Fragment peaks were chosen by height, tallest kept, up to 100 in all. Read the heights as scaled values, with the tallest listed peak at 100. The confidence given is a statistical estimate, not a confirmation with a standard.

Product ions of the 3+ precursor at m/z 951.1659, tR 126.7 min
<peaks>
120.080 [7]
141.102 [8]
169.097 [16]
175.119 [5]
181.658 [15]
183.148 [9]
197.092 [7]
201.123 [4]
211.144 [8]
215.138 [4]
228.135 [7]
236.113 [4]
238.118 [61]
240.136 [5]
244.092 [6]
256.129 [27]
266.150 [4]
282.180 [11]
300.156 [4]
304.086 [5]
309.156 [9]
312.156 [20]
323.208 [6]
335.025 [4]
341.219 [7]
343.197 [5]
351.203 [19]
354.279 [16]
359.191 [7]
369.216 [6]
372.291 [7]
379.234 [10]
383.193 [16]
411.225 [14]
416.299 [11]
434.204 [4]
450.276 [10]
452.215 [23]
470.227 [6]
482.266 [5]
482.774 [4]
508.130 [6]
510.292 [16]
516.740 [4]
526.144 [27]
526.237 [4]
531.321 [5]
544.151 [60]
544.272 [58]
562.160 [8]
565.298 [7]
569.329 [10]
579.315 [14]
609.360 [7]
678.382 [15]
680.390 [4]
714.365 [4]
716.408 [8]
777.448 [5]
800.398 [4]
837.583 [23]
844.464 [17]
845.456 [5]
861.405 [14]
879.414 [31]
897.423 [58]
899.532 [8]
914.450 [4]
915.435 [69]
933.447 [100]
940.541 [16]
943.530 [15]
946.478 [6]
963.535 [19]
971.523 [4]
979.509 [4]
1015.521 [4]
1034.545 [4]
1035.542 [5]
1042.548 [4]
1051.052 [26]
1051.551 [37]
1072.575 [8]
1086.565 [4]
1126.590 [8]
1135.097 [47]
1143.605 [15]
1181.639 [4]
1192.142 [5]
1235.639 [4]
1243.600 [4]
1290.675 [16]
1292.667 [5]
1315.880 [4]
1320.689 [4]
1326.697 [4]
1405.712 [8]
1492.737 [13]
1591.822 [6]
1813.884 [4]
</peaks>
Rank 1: [Acetyl]-TAPASLPAPLAEVVSDFAEVQGQDKLR
Confidence in the match: very high
Other candidates: none found
Formula: C126H203N33O42
Intensity explained: 39%
Backbone bonds with an ion: 18 of 26
Protein match: Uncharacterized SufE-like protein Rv3284 (Rv3284, P9WGC3)
Position in protein: 2-28
Observed mass: 2850.476 Da
Stretches of unproven order: T1-P3, P9-V13, G22-Q23, K25-L26
Peaks accounted for: 120.080 immonium F | 175.119 y1 | 197.092 b2-H2O | 238.118 PAS-H2O internal | 240.136 APA internal | 256.129 PAS internal | 266.150 PAP internal | 282.180 LPA internal | 300.156 AEV internal | 312.156 b3 | 369.216 PASL internal | 379.234 LPAP internal | 383.193 b4 | 411.225 PLAE internal | 416.299 y3 | 452.215 b5-H2O | 470.227 b5 | 510.292 PLAEV internal | 531.321 y4 | 565.298 b6-H2O | 579.315 PAPLAE internal | 609.360 PLAEVV internal | 716.408 y6 | 844.464 y7 | 943.530 y8 | 1042.548 y19-NH3++ | 1051.052 y19++ | 1051.551 y19++ M+1 | 1072.575 y9 | 1086.565 y20++ | 1126.590 y10-NH3 | 1135.097 y21++ | 1143.605 y10 | 1290.675 y11 | 1405.712 y12 | 1492.737 y13 | 1591.822 y14

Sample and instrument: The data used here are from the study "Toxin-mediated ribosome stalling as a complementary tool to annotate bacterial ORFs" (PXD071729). Taxon: Mycobacterium tuberculosis H37Rv. The protein sample was treated with trypsin for digestion. MS used: Orbitrap Eclipse.